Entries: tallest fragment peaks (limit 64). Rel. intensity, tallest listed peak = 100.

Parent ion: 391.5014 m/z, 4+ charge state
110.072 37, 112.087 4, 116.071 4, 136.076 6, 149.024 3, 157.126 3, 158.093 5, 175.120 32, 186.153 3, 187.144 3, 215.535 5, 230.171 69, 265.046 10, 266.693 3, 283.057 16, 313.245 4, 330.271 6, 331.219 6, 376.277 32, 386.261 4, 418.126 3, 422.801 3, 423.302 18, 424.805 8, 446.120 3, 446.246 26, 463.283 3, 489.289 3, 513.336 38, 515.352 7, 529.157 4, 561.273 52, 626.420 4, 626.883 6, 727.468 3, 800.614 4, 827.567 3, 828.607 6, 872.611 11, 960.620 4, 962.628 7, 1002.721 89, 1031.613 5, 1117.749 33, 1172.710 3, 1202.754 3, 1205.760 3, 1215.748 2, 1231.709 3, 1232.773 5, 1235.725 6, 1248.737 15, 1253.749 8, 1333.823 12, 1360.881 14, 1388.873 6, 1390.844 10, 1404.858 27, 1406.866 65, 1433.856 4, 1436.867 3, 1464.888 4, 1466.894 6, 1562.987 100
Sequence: [TMT6plex]-TDDLK[TMT6plex]K[TMT6plex]R
Probability: 0.99
Modifications: a TMT 6/10/11-plex tag on the N-terminus, a TMT 6/10/11-plex tag on K5 and a TMT 6/10/11-plex tag on K6; Formula: C60[13C]12H126N15[15N]3O19; Calculated monoisotopic mass: 1561.9760 Da; Mass error: +0.3 ppm; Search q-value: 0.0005; Source protein: Small ribosomal subunit protein mS31 (MRPS31, Q92665); Location: 241-247; Organism: Homo sapiens; Neutral mass: 1561.976 Da; Order taken from the database: L4-K5
Fragment annotation: 175.12: y(1); 266.69: y(2)²⁺; 1002.72: y(4); 1117.75: y(5); 1232.77: y(6); 331.22: b(1); 446.25: b(2); 561.27: b(3); 1031.61: b(5); 1388.87: b(6); 158.09: y(1)-NH3; 515.35: y(2)-NH3; 872.61: y(3)-NH3; 1215.75: y(6)-NH3; 1360.88: a(6); 1562.99: prec; 828.61: int. LK[TMT6plex]K[TMT6plex]; 112.09: Imm-R-NH3; 230.17: tag ion

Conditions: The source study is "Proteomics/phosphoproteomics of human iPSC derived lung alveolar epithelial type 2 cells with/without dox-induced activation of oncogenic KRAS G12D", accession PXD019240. The specimen is from Homo sapiens. Experimental condition: strain: iPSC line with NKX2-1 GFP and SFTPC tdTomato reporters; material: iPSC-derived alveolar epithelial type 2 cells; genotype: doxycycline-inducible KRAS G12D in AAVS1; extract: whole proteome; tmt mix: doxycycline vs vehicle. Peptides were generated by digestion with trypsin. Data acquired on Q Exactive HF-X. Multiply charged fragments may be listed at their singly charged m/z, since the data were charge-deconvoluted.